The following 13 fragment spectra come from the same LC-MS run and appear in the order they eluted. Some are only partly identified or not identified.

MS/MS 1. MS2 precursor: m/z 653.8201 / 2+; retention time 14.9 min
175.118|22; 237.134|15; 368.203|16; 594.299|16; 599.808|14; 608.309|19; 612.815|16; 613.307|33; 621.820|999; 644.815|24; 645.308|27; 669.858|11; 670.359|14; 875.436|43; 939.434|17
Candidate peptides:
1. GGPRPM[+15.9949]TFSGQR (confidence 90%)
Mods: oxidation on M6
Explained intensity: 91%
Cleavages seen: 3 of 11
Protein match: peptidylprolyl isomerase (KIW84_036278, A0A9D4Y465)
Assignments:
175.118|22 "y1"; 237.134|15 "?"; 368.203|16 "b4"; 594.299|16 "y5"; 599.808|14 "?"; 608.309|19 "?"; 612.815|16 "?"; 613.307|33 "?"; 621.820|999 "precursor-CH4SO^2"; 644.815|24 "precursor-H2O^2"; 645.308|27 "precursor-NH3^2"; 669.858|11 "?"; 670.359|14 "?"; 875.436|43 "y8-CH4SO"; 939.434|17 "y8"

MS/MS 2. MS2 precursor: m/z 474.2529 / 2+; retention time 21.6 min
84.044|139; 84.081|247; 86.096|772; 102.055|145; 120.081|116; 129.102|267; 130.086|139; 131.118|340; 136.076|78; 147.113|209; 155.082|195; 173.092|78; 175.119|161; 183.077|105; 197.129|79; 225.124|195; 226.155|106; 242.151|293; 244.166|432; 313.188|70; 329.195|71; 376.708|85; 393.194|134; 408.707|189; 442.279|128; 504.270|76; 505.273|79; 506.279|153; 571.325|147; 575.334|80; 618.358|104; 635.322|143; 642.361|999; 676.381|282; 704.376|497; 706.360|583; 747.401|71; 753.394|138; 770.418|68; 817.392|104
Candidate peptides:
1. LQAEIAM[+15.9949]R (confidence 99%)
Mods: oxidation on M7
Explained intensity: 54%
Cleavages seen: 5 of 7
Protein match: D-glycerate 3-kinase, chloroplastic (KIW84_058247, A0A9D4X5U6)
Assignments:
84.044|139 "Imm-E-H2O"; 84.081|247 "?"; 86.096|772 "Imm-L/I"; 102.055|145 "Imm-E"; 120.081|116 "?"; 129.102|267 "?"; 130.086|139 "?"; 131.118|340 "?"; 136.076|78 "?"; 147.113|209 "?"; 155.082|195 "?"; 173.092|78 "?"; 175.119|161 "y1"; 183.077|105 "?"; 197.129|79 "?"; 225.124|195 "b2-NH3"; 226.155|106 "?"; 242.151|293 "b2"; 244.166|432 "?"; 313.188|70 "b3"; 329.195|71 "y3-CH4SO"; 376.708|85 "?"; 393.194|134 "y3"; 408.707|189 "y7-H2O^2"; 442.279|128 "y4-CH4SO"; 504.270|76 "?"; 505.273|79 "?"; 506.279|153 "y4"; 571.325|147 "y5-CH4SO"; 575.334|80 "?"; 618.358|104 "?"; 635.322|143 "y5"; 642.361|999 "y6-CH4SO"; 676.381|282 "?"; 704.376|497 "?"; 706.360|583 "y6"; 747.401|71 "?"; 753.394|138 "?"; 770.418|68 "y7-CH4SO"; 817.392|104 "y7-NH3"

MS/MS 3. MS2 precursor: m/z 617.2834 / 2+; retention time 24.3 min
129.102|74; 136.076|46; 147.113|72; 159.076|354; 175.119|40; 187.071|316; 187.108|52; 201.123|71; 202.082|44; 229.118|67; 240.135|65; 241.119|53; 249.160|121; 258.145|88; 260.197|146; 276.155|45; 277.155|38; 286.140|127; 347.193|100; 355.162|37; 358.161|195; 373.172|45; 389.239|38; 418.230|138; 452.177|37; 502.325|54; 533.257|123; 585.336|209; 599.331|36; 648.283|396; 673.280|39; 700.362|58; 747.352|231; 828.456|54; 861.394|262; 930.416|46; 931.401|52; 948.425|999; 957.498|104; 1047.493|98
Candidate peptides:
1. DAVSNVDDAAEK (confidence 99%)
Mods: none
Explained intensity: 72%
Cleavages seen: 10 of 11
Protein match: Chloroplast protein import component Toc159 (Q9LKR1)
Assignments:
129.102|74 "y1-H2O"; 136.076|46 "?"; 147.113|72 "y1"; 159.076|354 "a2"; 175.119|40 "?"; 187.071|316 "b2"; 187.108|52 "int. VS"; 201.123|71 "?"; 202.082|44 "int. SN"; 229.118|67 "?"; 240.135|65 "?"; 241.119|53 "?"; 249.160|121 "?"; 258.145|88 "a3"; 260.197|146 "?"; 276.155|45 "y2"; 277.155|38 "?"; 286.140|127 "b3"; 347.193|100 "y3"; 355.162|37 "b4-H2O"; 358.161|195 "?"; 373.172|45 "b4"; 389.239|38 "?"; 418.230|138 "y4"; 452.177|37 "?"; 502.325|54 "?"; 533.257|123 "y5"; 585.336|209 "?"; 599.331|36 "?"; 648.283|396 "y6"; 673.280|39 "?"; 700.362|58 "?"; 747.352|231 "y7"; 828.456|54 "?"; 861.394|262 "y8"; 930.416|46 "y9-H2O"; 931.401|52 "y9-NH3"; 948.425|999 "y9"; 957.498|104 "?"; 1047.493|98 "y10"

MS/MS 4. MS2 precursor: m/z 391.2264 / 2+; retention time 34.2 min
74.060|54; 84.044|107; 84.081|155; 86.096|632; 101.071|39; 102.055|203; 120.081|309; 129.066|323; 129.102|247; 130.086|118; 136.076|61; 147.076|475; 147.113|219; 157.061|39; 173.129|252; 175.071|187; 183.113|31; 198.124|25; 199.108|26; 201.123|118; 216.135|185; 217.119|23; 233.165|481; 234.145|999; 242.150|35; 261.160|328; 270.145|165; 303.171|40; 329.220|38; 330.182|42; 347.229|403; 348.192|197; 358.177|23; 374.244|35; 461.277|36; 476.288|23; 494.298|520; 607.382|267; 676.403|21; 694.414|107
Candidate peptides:
1. SSLFISK (confidence 70%)
2. SSLFLSK (confidence 30%)
Assignments, assuming the first:
74.060|54 "?"; 84.044|107 "?"; 84.081|155 "Imm-K-NH3"; 86.096|632 "Imm-L/I"; 101.071|39 "?"; 102.055|203 "?"; 120.081|309 "Imm-F"; 129.066|323 "?"; 129.102|247 "y1-H2O"; 130.086|118 "y1-NH3"; 136.076|61 "?"; 147.076|475 "a2"; 147.113|219 "y1"; 157.061|39 "b2-H2O"; 173.129|252 "int. SL-CO"; 175.071|187 "b2"; 183.113|31 "int. SL-H2O"; 198.124|25 "?"; 199.108|26 "?"; 201.123|118 "int. SL"; 216.135|185 "y2-H2O"; 217.119|23 "y2-NH3"; 233.165|481 "int. LF-CO"; 234.145|999 "y2"; 242.150|35 "?"; 261.160|328 "int. LF"; 270.145|165 "b3-H2O"; 303.171|40 "?"; 329.220|38 "y3-H2O"; 330.182|42 "int. SLF-H2O"; 347.229|403 "y3"; 348.192|197 "int. SLF"; 358.177|23 "?"; 374.244|35 "int. LFI"; 461.277|36 "int. SLFI"; 476.288|23 "y4-H2O"; 494.298|520 "y4"; 607.382|267 "y5"; 676.403|21 "y6-H2O"; 694.414|107 "y6"

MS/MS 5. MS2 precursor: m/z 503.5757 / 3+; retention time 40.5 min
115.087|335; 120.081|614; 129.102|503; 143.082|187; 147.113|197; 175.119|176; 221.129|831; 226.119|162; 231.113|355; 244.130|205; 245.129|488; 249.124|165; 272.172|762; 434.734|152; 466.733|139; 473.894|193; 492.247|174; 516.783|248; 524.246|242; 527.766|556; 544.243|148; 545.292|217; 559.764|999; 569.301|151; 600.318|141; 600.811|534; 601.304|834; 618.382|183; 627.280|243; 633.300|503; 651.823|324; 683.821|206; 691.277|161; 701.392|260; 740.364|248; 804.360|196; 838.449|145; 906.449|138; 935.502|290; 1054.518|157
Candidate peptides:
1. AATFADKLM[+15.9949]YSM[+15.9949]K (confidence 99%)
Mods: oxidation on M9 and oxidation on M12
Explained intensity: 59%
Cleavages seen: 9 of 12
Assignments:
115.087|335 "a2"; 120.081|614 "Imm-F"; 129.102|503 "y1-H2O"; 143.082|187 "b2"; 147.113|197 "y1"; 175.119|176 "?"; 221.129|831 "?"; 226.119|162 "b3-H2O"; 231.113|355 "?"; 244.130|205 "b3"; 245.129|488 "?"; 249.124|165 "?"; 272.172|762 "?"; 434.734|152 "y7-CH4SO^2"; 466.733|139 "y7^2"; 473.894|193 "?"; 492.247|174 "y8-CH4SO^2"; 516.783|248 "?"; 524.246|242 "y8^2"; 527.766|556 "y9-CH4SO^2"; 544.243|148 "y4"; 545.292|217 "?"; 559.764|999 "y9^2"; 569.301|151 "?"; 600.318|141 "?"; 600.811|534 "?"; 601.304|834 "y10-CH4SO^2"; 618.382|183 "?"; 627.280|243 "y5-CH4SO"; 633.300|503 "y10^2"; 651.823|324 "y11-CH4SO^2"; 683.821|206 "y11^2"; 691.277|161 "y5"; 701.392|260 "?"; 740.364|248 "y6-CH4SO"; 804.360|196 "y6"; 838.449|145 "?"; 906.449|138 "?"; 935.502|290 "?"; 1054.518|157 "y9-CH4SO"

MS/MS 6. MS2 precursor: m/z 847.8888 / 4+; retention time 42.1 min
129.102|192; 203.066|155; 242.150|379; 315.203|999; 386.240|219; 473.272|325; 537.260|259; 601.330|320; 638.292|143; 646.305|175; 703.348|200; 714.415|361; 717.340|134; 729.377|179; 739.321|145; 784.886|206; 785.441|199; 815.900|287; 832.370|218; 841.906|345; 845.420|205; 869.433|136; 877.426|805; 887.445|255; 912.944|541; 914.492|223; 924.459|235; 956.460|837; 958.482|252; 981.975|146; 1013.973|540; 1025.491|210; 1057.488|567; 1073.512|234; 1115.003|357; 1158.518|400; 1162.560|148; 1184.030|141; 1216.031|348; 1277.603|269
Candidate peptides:
1. IQKTEESAADSDSDSAANYKDTM[+15.9949]EALQSAPAK (confidence 99%)
Mods: oxidation on M23
Explained intensity: 91%
Cleavages seen: 21 of 31
Protein match: Protein TIC 100 (KIW84_057159, A0A9D4X3G5)
Assignments:
129.102|192 "y1-H2O"; 203.066|155 "int. DS"; 242.150|379 "b2"; 315.203|999 "y3"; 386.240|219 "y4"; 473.272|325 "y5"; 537.260|259 "b10^2"; 601.330|320 "y6"; 638.292|143 "b12^2"; 646.305|175 "?"; 703.348|200 "y13^2"; 714.415|361 "y7"; 717.340|134 "?"; 729.377|179 "b6"; 739.321|145 "b14^2"; 784.886|206 "y14^2"; 785.441|199 "?"; 815.900|287 "?"; 832.370|218 "?"; 841.906|345 "y15^2"; 845.420|205 "y16-CH4SO^2"; 869.433|136 "b8-H2O"; 877.426|805 "y16^2"; 887.445|255 "b8"; 912.944|541 "y17^2"; 914.492|223 "y9"; 924.459|235 "y18-CH4SO^2"; 956.460|837 "y18^2"; 958.482|252 "b9"; 981.975|146 "y19-CH4SO^2"; 1013.973|540 "y19^2"; 1025.491|210 "y20-CH4SO^2"; 1057.488|567 "y20^2"; 1073.512|234 "b10"; 1115.003|357 "y21^2"; 1158.518|400 "y22^2"; 1162.560|148 "?"; 1184.030|141 "y23-CH4SO^2"; 1216.031|348 "y23^2"; 1277.603|269 "y12"

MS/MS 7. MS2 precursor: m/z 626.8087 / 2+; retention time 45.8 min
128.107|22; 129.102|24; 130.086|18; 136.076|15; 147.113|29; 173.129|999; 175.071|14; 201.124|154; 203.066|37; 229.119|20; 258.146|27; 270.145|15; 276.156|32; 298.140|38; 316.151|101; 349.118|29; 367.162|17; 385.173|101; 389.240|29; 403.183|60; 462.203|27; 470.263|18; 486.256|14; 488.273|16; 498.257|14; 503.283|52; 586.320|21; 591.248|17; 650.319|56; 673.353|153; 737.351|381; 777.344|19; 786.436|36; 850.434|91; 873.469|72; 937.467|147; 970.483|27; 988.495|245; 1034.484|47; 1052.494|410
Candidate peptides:
1. SIDSISM[+15.9949]NLEK (confidence 99%)
Mods: oxidation on M7
Explained intensity: 95%
Cleavages seen: 9 of 10
Assignments:
128.107|22 "?"; 129.102|24 "y1-H2O"; 130.086|18 "y1-NH3"; 136.076|15 "?"; 147.113|29 "y1"; 173.129|999 "a2"; 175.071|14 "int. DS-CO"; 201.124|154 "b2"; 203.066|37 "int. DS"; 229.119|20 "int. ID"; 258.146|27 "y2-H2O"; 270.145|15 "?"; 276.156|32 "y2"; 298.140|38 "b3-H2O"; 316.151|101 "b3"; 349.118|29 "int. SM[+15.9949]N"; 367.162|17 "?"; 385.173|101 "b4-H2O"; 389.240|29 "y3"; 403.183|60 "b4"; 462.203|27 "int. ISM[+15.9949]N"; 470.263|18 "?"; 486.256|14 "y4-NH3"; 488.273|16 "?"; 498.257|14 "b5-H2O"; 503.283|52 "y4"; 586.320|21 "y5-CH4SO"; 591.248|17 "?"; 650.319|56 "y5"; 673.353|153 "y6-CH4SO"; 737.351|381 "y6"; 777.344|19 "?"; 786.436|36 "y7-CH4SO"; 850.434|91 "y7"; 873.469|72 "y8-CH4SO"; 937.467|147 "y8"; 970.483|27 "?"; 988.495|245 "y9-CH4SO"; 1034.484|47 "y9-H2O"; 1052.494|410 "y9"

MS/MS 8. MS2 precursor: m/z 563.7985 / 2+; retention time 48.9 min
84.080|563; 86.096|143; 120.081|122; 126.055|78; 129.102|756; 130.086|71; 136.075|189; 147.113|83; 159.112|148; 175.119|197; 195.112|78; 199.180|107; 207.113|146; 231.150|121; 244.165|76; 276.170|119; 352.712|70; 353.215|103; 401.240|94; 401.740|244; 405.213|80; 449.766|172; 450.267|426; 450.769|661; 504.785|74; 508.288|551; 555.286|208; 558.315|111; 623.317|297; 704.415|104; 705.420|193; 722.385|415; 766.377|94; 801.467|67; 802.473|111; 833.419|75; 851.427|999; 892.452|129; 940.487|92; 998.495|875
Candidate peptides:
1. KFEVDGYLR (confidence 99%)
Mods: none
Explained intensity: 52%
Cleavages seen: 6 of 8
Protein match: Protein SLOW GREEN 1, chloroplastic (KIW84_072198, A0A9D4ZX40)
Assignments:
84.080|563 "Imm-K-NH3"; 86.096|143 "Imm-L/I"; 120.081|122 "Imm-F"; 126.055|78 "?"; 129.102|756 "?"; 130.086|71 "?"; 136.075|189 "Imm-Y"; 147.113|83 "?"; 159.112|148 "?"; 175.119|197 "y1"; 195.112|78 "?"; 199.180|107 "?"; 207.113|146 "?"; 231.150|121 "?"; 244.165|76 "?"; 276.170|119 "b2"; 352.712|70 "?"; 353.215|103 "?"; 401.240|94 "?"; 401.740|244 "?"; 405.213|80 "b3"; 449.766|172 "?"; 450.267|426 "?"; 450.769|661 "?"; 504.785|74 "?"; 508.288|551 "y4"; 555.286|208 "precursor-NH3^2"; 558.315|111 "?"; 623.317|297 "y5"; 704.415|104 "?"; 705.420|193 "?"; 722.385|415 "y6"; 766.377|94 "?"; 801.467|67 "?"; 802.473|111 "?"; 833.419|75 "y7-H2O"; 851.427|999 "y7"; 892.452|129 "?"; 940.487|92 "?"; 998.495|875 "y8"

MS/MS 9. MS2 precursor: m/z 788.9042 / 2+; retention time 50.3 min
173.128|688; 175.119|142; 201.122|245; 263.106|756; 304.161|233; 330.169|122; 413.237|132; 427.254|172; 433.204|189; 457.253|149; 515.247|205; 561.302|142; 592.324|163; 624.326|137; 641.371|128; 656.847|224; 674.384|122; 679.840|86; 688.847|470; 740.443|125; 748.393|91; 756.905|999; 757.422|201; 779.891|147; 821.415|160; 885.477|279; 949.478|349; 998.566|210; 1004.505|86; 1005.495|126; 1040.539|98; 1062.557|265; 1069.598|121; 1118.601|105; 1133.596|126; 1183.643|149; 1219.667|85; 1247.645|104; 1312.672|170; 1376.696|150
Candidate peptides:
1. TVENALQM[+15.9949]LKEER (confidence 99%)
Mods: oxidation on M8
Explained intensity: 74%
Cleavages seen: 11 of 12
Protein match: Magnesium-protoporphyrin IX methyltransferase C-terminal domain-containing protein (KIW84_071032, A0A9D4VH96)
Assignments:
173.128|688 "a2"; 175.119|142 "y1"; 201.122|245 "b2"; 263.106|756 "?"; 304.161|233 "y2"; 330.169|122 "b3"; 413.237|132 "?"; 427.254|172 "?"; 433.204|189 "y3"; 457.253|149 "?"; 515.247|205 "b5"; 561.302|142 "y4"; 592.324|163 "y10-CH4SO^2"; 624.326|137 "y10^2"; 641.371|128 "?"; 656.847|224 "y11-CH4SO^2"; 674.384|122 "y5"; 679.840|86 "y11-H2O^2"; 688.847|470 "y11^2"; 740.443|125 "?"; 748.393|91 "?"; 756.905|999 "precursor-CH4SO^2"; 757.422|201 "y6-CH4SO"; 779.891|147 "precursor-H2O^2"; 821.415|160 "y6"; 885.477|279 "y7-CH4SO"; 949.478|349 "y7"; 998.566|210 "y8-CH4SO"; 1004.505|86 "?"; 1005.495|126 "?"; 1040.539|98 "?"; 1062.557|265 "y8"; 1069.598|121 "y9-CH4SO"; 1118.601|105 "?"; 1133.596|126 "y9"; 1183.643|149 "y10-CH4SO"; 1219.667|85 "?"; 1247.645|104 "y10"; 1312.672|170 "?"; 1376.696|150 "y11"

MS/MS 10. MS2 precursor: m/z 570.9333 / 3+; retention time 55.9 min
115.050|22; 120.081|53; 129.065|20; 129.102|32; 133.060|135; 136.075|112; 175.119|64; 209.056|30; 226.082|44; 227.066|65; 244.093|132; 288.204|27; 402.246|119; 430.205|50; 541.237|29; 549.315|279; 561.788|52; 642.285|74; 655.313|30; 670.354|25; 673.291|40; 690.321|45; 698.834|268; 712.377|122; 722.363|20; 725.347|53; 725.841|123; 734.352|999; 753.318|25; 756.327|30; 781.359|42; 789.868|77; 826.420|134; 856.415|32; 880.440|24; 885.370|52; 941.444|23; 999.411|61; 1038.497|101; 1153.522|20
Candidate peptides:
1. DQASRDPDNYFNIR (confidence 99%)
Mods: none
Explained intensity: 85%
Cleavages seen: 12 of 13
Assignments:
115.050|22 "?"; 120.081|53 "Imm-F"; 129.065|20 "?"; 129.102|32 "?"; 133.060|135 "?"; 136.075|112 "Imm-Y"; 175.119|64 "y1"; 209.056|30 "?"; 226.082|44 "b2-H2O"; 227.066|65 "b2-NH3"; 244.093|132 "b2"; 288.204|27 "y2"; 402.246|119 "y3"; 430.205|50 "int. ASRD"; 541.237|29 "b5-NH3"; 549.315|279 "y4"; 561.788|52 "?"; 642.285|74 "?"; 655.313|30 "y10^2"; 670.354|25 "?"; 673.291|40 "b6"; 690.321|45 "y11-NH3^2"; 698.834|268 "y11^2"; 712.377|122 "y5"; 722.363|20 "?"; 725.347|53 "y12-H2O^2"; 725.841|123 "y12-NH3^2"; 734.352|999 "y12^2"; 753.318|25 "b7-NH3"; 756.327|30 "?"; 781.359|42 "?"; 789.868|77 "y13-NH3^2"; 826.420|134 "y6"; 856.415|32 "?"; 880.440|24 "?"; 885.370|52 "b8"; 941.444|23 "y7"; 999.411|61 "b9"; 1038.497|101 "y8"; 1153.522|20 "y9"

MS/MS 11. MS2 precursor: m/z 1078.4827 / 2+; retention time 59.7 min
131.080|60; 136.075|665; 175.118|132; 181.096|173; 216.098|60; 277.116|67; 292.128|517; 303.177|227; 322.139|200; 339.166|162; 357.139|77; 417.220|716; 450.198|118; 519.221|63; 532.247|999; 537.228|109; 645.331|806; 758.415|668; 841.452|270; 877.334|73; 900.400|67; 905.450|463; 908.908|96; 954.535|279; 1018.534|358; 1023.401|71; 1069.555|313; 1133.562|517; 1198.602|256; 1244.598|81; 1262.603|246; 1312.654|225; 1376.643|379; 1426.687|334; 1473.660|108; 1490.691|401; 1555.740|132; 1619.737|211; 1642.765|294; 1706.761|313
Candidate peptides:
1. SAYQSENNEDLM[+15.9949]IIDNGAR (confidence 99%)
Mods: oxidation on M12
Explained intensity: 92%
Cleavages seen: 15 of 18
Protein match: LETM1-like protein (KIW84_062264, A0A9D4W7Y5)
Assignments:
131.080|60 "a2"; 136.075|665 "Imm-Y"; 175.118|132 "y1"; 181.096|173 "?"; 216.098|60 "int. QS"; 277.116|67 "?"; 292.128|517 "int. YQ"; 303.177|227 "y3"; 322.139|200 "b3"; 339.166|162 "?"; 357.139|77 "?"; 417.220|716 "y4"; 450.198|118 "b4"; 519.221|63 "b5-H2O"; 532.247|999 "y5"; 537.228|109 "b5"; 645.331|806 "y6"; 758.415|668 "y7"; 841.452|270 "y8-CH4SO"; 877.334|73 "b8-NH3"; 900.400|67 "?"; 905.450|463 "y8"; 908.908|96 "y16-H2O^2"; 954.535|279 "y9-CH4SO"; 1018.534|358 "y9"; 1023.401|71 "b9"; 1069.555|313 "?"; 1133.562|517 "y10"; 1198.602|256 "y11-CH4SO"; 1244.598|81 "y11-H2O"; 1262.603|246 "y11"; 1312.654|225 "y12-CH4SO"; 1376.643|379 "y12"; 1426.687|334 "y13-CH4SO"; 1473.660|108 "y13-NH3"; 1490.691|401 "y13"; 1555.740|132 "y14-CH4SO"; 1619.737|211 "y14"; 1642.765|294 "y15-CH4SO"; 1706.761|313 "y15"

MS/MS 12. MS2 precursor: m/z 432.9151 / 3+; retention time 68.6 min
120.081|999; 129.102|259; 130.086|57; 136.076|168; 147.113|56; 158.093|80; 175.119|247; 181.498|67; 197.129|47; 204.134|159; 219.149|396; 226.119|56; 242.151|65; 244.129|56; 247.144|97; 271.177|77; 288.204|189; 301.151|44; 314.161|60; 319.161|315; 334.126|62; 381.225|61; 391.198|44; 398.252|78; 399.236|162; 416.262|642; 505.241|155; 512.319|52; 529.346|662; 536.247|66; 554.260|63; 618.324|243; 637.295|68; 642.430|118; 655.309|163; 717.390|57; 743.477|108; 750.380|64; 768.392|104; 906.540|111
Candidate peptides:
1. FDKYTLLQLR (confidence 99%)
Mods: none
Explained intensity: 67%
Cleavages seen: 7 of 9
Protein match: Protein TIC 214 (ycf1, A0A0F6NG81)
Assignments:
120.081|999 "Imm-F"; 129.102|259 "?"; 130.086|57 "?"; 136.076|168 "Imm-Y"; 147.113|56 "?"; 158.093|80 "y1-NH3"; 175.119|247 "y1"; 181.498|67 "?"; 197.129|47 "?"; 204.134|159 "?"; 219.149|396 "?"; 226.119|56 "?"; 242.151|65 "int. LQ"; 244.129|56 "int. DK"; 247.144|97 "?"; 271.177|77 "y2-NH3"; 288.204|189 "y2"; 301.151|44 "?"; 314.161|60 "?"; 319.161|315 "?"; 334.126|62 "?"; 381.225|61 "?"; 391.198|44 "b3"; 398.252|78 "y3-H2O"; 399.236|162 "y3-NH3"; 416.262|642 "y3"; 505.241|155 "?"; 512.319|52 "y4-NH3"; 529.346|662 "y4"; 536.247|66 "b4-H2O"; 554.260|63 "b4"; 618.324|243 "?"; 637.295|68 "b5-H2O"; 642.430|118 "y5"; 655.309|163 "b5"; 717.390|57 "?"; 743.477|108 "y6"; 750.380|64 "b6-H2O"; 768.392|104 "b6"; 906.540|111 "y7"

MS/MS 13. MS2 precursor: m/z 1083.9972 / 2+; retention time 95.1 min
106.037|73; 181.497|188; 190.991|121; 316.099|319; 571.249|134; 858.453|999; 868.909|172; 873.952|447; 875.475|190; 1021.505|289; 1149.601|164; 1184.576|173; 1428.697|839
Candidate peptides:
1. EGM[+15.9949]YELPFYYPGQIC[+57.0215]VGK (confidence 60%)
2. something unlisted (confidence 40%)
Assignments:
106.037|73 "?"; 181.497|188 "?"; 190.991|121 "?"; 316.099|319 "b3-H2O"; 571.249|134 "?"; 858.453|999 "y8"; 868.909|172 "?"; 873.952|447 "?"; 875.475|190 "?"; 1021.505|289 "y9"; 1149.601|164 "?"; 1184.576|173 "y10"; 1428.697|839 "y12"

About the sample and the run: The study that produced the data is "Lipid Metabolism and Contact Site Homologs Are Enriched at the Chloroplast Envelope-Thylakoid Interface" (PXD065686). Sample origin: Lathyrus oleraceus. Conditions of this sample: material: chloroplast membrane fraction; extract: sucrose gradient membrane fraction, in-gel tryptic digest. The digestion used trypsin. Data were collected on Orbitrap Eclipse.